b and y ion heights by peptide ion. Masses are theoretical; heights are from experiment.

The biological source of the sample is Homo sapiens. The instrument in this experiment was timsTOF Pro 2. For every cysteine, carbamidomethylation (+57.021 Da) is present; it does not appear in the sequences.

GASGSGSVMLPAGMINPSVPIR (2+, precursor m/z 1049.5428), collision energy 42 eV
385.256 [50] [y3]
484.324 [48] [y4]
571.356 [53] [y5]
603.273 [75] [b8]
668.409 [79] [y6]
734.314 [100] [b9]
782.452 [41] [y7]
847.398 [69] [b10]
895.536 [48] [y8]
944.451 [32] [b11]
1015.488 [64] [b12]
1083.598 [8] [y10]
1154.635 [10] [y11]
1203.550 [18] [b14]
1251.688 [89] [y12]
1364.772 [36] [y13]
1430.677 [17] [b16]
1495.812 [20] [y14]

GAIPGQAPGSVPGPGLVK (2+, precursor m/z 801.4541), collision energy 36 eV
242.150 [26] [b3]
339.203 [28] [b4]
359.265 [44] [y3]
513.340 [29] [y5]
524.283 [26] [b6]
570.361 [15] [y6]
595.320 [96] [b7]
667.414 [100] [y7]
749.394 [42] [b9]
766.482 [59] [y8]
853.514 [22] [y9]
910.536 [11] [y10]
935.495 [29] [b11]
1007.588 [49] [y11]
1032.547 [25] [b12]
1078.625 [45] [y12]
1089.569 [18] [b13]
1206.684 [11] [y13]
1263.706 [6] [y14]
1360.758 [23] [y15]
1455.795 [28] [b17]

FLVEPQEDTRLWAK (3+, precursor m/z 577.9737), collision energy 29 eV
218.150 [4] [y2]
261.160 [24] [b2]
360.228 [21] [b3]
404.229 [16] [y3]
489.271 [19] [b4]
573.799 [26] [y9++]
622.325 [81] [y10++]
673.414 [22] [y5]
686.846 [17] [y11++]
714.382 [19] [b6]
736.381 [100] [y12++]
774.462 [11] [y6]
792.923 [23] [y13++]
793.404 [56] [b13++]
889.489 [16] [y7]
1018.532 [14] [y8]
1146.590 [21] [y9]
1243.643 [21] [y10]

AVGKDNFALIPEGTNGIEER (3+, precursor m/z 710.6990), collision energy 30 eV
304.162 [10] [y2]
402.206 [17] [b8++]
433.204 [16] [y3]
458.748 [19] [b9++]
515.290 [21] [b10++]
546.288 [7] [y4]
551.262 [100] [y10++]
563.816 [18] [b11++]
585.299 [14] [b6]
603.310 [5] [y5]
607.804 [18] [y11++]
664.346 [12] [y12++]
717.353 [6] [y6]
732.367 [9] [b7]
803.405 [41] [b8]
818.400 [8] [y7]
849.446 [8] [b17++]
875.422 [5] [y8]
916.489 [64] [b9]
1004.464 [18] [y9]
1029.573 [61] [b10]
1101.517 [59] [y10]
1214.601 [2] [y11]

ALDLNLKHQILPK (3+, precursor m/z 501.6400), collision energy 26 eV
244.166 [33] [y2]
300.155 [31] [b3]
357.250 [12] [y3]
368.229 [33] [y6++]
488.819 [42] [y8++]
527.282 [11] [b5]
545.840 [38] [y9++]
598.392 [12] [y5]
602.382 [24] [y10++]
630.377 [29] [b11++]
659.896 [100] [y11++]
716.438 [28] [y12++]
735.451 [30] [y6]
863.546 [35] [y7]
905.520 [30] [b8]
1033.579 [21] [b9]

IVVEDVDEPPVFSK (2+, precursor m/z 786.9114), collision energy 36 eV
213.160 [19] [b2]
312.228 [28] [b3]
381.213 [34] [y3]
441.271 [49] [b4]
556.298 [71] [b5]
577.334 [34] [y5]
655.366 [34] [b6]
674.387 [100] [y6]
770.393 [31] [b7]
803.430 [29] [y7]
899.436 [53] [b8]
918.457 [54] [y8]
1017.525 [28] [y9]
1132.552 [19] [y10]
1192.610 [29] [b11]
1261.595 [52] [y11]
1339.678 [29] [b12]
1360.663 [23] [y12]
1426.710 [29] [b13]
1459.731 [25] [y13]

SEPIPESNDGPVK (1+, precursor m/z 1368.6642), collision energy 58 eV
314.135 [71] [b3]
400.255 [40] [y4]
629.325 [100] [y6]
716.357 [65] [y7]
845.400 [37] [y8]
942.453 [79] [y9]
969.416 [66] [b9]
1026.438 [16] [b10]
1123.490 [42] [b11]
1152.589 [45] [y11]

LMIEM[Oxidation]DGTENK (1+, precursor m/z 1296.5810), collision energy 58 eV
487.258 [100] [b4]
548.267 [100] [y5]
634.294 [37] [b5]
663.294 [17] [y6]
749.321 [92] [b6]
810.330 [38] [y7]
907.390 [83] [b8]
939.372 [63] [y8]
1036.433 [35] [b9]
1052.456 [18] [y9]
1150.475 [71] [b10]

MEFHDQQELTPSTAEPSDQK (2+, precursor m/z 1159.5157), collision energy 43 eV
574.283 [26] [y5]
916.362 [41] [b7]
1059.495 [57] [y10]
1158.488 [26] [b9]
1160.543 [100] [y11]
1259.536 [75] [b10]

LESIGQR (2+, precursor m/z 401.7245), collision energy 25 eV
243.134 [10] [b2]
303.178 [16] [y2]
330.166 [11] [b3]
360.199 [11] [y3]
473.283 [15] [y4]
560.315 [100] [y5]
628.330 [4] [b6]
689.358 [41] [y6]